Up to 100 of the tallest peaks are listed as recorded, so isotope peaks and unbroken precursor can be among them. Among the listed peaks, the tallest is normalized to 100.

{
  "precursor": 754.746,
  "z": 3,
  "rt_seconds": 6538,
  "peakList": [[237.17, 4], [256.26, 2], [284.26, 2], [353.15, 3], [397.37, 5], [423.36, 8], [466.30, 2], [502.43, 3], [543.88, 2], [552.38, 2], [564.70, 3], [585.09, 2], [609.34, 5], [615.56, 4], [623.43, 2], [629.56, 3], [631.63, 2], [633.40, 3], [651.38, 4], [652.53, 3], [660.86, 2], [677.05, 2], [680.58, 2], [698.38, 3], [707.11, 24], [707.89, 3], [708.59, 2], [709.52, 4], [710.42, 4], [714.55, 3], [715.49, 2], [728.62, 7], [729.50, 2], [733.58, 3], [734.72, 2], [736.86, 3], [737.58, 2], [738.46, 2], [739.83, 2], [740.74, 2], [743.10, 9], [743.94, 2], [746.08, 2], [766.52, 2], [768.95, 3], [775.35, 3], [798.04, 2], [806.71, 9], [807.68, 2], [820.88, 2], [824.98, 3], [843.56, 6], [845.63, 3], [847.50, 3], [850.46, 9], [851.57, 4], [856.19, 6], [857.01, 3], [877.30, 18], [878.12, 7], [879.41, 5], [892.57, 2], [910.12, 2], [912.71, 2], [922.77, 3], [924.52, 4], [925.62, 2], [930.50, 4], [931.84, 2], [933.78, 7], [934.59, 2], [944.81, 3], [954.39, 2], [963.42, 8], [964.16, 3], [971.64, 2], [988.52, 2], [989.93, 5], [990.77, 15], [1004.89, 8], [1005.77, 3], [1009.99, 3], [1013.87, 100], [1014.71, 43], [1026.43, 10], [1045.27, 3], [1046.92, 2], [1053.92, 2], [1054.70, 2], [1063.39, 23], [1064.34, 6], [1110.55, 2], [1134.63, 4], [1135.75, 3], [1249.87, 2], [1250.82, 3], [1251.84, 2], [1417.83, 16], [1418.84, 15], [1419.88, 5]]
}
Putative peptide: HVTTIVH(+57.02)PADYQEVLTLLR, 75%
Neutral mass: 2261.216 Da
Annotation:
237.17: b2
502.43: y4
552.38: b5
615.56: y5
651.38: b6
714.55: y6
806.71: y13(2+)
843.56: y7
845.63: b7
856.19: y14(2+)
912.71: y15(2+)
963.42: y16(2+)
971.64: y8
1013.87: y17(2+)
1063.39: y18(2+)
1134.63: y9
1135.75: y9 iso1
1249.87: y10
1417.83: y12
1418.84: y12 iso1

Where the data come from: The sample is from Staphylococcus aureus subsp. aureus str. Newman. Experimental condition: strain: Newman; material: cells; medium: chemically defined medium without methionine; treatment: methionine addition after methionine deprivation; dose: 10 mM methionine; time: 240 min after methionine addition; method: Orbitrap Elite, label-free. The protease used was trypsin. Fragmentation by CID. Fragment tolerance: 0.5 m/z.